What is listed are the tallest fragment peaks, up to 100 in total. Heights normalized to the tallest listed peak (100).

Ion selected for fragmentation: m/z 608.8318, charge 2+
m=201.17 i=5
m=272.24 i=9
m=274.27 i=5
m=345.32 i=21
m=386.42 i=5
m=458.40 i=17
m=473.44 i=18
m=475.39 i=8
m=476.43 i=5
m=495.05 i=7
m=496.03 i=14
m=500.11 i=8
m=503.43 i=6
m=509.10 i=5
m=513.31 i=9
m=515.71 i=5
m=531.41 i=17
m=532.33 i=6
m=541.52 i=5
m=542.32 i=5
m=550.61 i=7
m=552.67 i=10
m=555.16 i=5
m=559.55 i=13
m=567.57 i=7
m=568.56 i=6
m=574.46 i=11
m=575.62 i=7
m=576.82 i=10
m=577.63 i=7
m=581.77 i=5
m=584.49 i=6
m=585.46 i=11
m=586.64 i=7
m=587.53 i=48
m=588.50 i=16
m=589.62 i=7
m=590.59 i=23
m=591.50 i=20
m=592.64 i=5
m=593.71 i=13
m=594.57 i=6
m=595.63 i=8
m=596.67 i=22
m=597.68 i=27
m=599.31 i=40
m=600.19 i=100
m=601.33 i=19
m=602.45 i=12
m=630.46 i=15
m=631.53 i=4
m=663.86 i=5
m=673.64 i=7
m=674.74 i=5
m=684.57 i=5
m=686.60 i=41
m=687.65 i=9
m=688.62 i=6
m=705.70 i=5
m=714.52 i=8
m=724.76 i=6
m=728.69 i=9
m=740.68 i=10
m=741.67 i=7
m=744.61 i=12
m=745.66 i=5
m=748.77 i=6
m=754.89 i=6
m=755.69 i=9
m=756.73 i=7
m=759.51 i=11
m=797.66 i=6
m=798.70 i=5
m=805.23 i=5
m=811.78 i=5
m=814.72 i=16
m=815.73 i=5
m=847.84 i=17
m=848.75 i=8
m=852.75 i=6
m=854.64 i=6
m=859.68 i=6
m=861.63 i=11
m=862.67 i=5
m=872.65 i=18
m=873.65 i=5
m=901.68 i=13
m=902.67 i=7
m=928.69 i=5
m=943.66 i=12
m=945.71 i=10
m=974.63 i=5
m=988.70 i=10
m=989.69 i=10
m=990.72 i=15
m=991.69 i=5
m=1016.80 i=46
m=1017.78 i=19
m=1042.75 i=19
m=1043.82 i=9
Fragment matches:
274.27	y2 +VR
345.32	y3 +A
458.40	y4 +I
587.53	y5 +E
686.60	y6 +V
814.72	y7 +Q
901.68	y8 +S
1016.80	y9 +D
559.55	y10++ +T
531.41	b5
630.46	b6 +V
759.51	b7 +E
872.65	b8 +I
943.66	b9 +A
1042.75	b10 +V
797.66	y7-NH3
513.31	b5-H2O
854.64	b8-H2O
503.43	a5
600.19	precursor-H2O++
532.33	b5 M+1
588.50	y5 M+1
631.53	b6 M+1
687.65	y6 M+1
815.73	y7 M+1
873.65	b8 M+1
902.67	y8 M+1
1017.78	y9 M+1
1043.82	b10 M+1
Best hit: VTDSQVEIAVR (high)
Mods: none | Chemical formula: C51H89N15O19 | Calculated monoisotopic mass: 1215.6459 Da | Intensity explained: 45% | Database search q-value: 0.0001 | From protein: snRNP core protein D2 (SELMODRAFT_439675, D8R4X9) | Measured neutral mass: 1215.649 Da

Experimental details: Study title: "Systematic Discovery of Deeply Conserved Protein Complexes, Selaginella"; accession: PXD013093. The sample was sourced from Selaginella moellendorffii. The sample: run type: fraction series; material: green tissue; extract: native protein extract, size exclusion chromatography; fraction: SEC fraction 20. For digestion, trypsin was used. Acquisition instrument: Orbitrap Fusion Lumos. Fragment m/z values are accurate only to about 0.5.